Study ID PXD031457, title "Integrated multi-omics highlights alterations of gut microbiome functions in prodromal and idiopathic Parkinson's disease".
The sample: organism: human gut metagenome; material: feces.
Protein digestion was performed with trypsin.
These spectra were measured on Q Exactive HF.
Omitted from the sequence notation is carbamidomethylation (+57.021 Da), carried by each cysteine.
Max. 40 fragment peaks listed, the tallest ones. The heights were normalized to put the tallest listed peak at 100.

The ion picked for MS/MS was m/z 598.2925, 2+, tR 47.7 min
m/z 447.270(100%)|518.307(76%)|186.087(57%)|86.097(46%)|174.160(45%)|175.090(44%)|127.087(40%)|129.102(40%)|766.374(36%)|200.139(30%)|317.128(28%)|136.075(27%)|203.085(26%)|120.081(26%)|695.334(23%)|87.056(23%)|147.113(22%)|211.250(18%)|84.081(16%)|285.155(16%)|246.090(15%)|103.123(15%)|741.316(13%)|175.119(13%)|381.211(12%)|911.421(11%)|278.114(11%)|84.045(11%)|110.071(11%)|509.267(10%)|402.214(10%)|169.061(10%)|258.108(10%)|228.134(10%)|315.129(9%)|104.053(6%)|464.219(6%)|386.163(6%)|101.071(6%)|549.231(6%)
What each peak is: b2 at 186.087, y1-H2O at 129.102, imm. Y at 136.075, imm. N at 87.056, y1 at 147.113, imm. K-NH3 at 84.081, b3 at 285.155, y6 at 741.316, y8 at 911.421, imm. E-H2O at 84.045, b2-NH3 at 169.061, imm. M at 104.053, y4 at 464.219
Best hit: ANVAVYNMEGK [0.99]
Chemical formula: C51H82N14O17S; Intensity explained: 28%; Bonds covered: 5 of 10; Precursor neutral mass: 1194.570 Da; Order taken from the database: A1-N2, A4-V5, Y6-N7, M8-G10